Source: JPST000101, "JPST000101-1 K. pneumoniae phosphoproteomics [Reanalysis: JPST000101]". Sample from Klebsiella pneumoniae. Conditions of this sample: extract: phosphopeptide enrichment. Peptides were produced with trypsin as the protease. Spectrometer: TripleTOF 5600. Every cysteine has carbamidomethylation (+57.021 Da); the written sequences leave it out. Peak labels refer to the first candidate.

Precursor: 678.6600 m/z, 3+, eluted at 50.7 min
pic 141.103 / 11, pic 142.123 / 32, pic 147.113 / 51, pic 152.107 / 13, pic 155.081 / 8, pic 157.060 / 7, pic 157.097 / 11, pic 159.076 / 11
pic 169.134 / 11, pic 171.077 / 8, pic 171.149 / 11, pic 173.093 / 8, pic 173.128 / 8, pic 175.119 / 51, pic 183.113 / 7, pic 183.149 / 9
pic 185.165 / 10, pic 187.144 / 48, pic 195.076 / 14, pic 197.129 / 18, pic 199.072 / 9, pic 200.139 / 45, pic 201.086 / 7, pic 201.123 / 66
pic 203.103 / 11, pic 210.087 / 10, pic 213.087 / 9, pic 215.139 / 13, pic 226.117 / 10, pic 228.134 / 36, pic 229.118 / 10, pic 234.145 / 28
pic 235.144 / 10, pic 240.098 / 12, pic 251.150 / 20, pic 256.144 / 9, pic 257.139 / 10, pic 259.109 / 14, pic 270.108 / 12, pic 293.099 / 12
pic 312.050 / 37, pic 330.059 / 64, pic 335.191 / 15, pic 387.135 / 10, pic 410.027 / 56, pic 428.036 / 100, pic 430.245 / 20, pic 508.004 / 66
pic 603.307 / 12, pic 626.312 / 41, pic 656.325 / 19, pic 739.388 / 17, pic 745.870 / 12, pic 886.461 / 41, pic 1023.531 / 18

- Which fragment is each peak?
  147.113 -> y1 +K; 234.145 -> y2 +S; 335.191 -> y3 +T; 626.312 -> y6 +SGF; 739.388 -> y7 +L; 886.461 -> y8 +F; 1023.531 -> y9 +H; 215.139 -> b2 +LT; 197.129 -> b2-H2O; 656.325 -> b6-CH4SO; 187.144 -> a2

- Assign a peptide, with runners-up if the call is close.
  LTTEQM(+15.99)QYHFLSGFTSK
Reliability: very high, 99%
Could also be: n/a

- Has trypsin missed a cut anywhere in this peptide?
  Zero.

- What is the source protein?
  Phosphoenolpyruvate carboxykinase (ATP) (pckA_2, A0A377W428), residues 374 to 390 (not unique: other genes encoding it, 5).

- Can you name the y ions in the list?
  y1, y2, y3, y6, y7, y8 and y9.

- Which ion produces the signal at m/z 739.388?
  m/z 739.388, ion y7, the last 7 residues (LSGFTSK), charge 1+.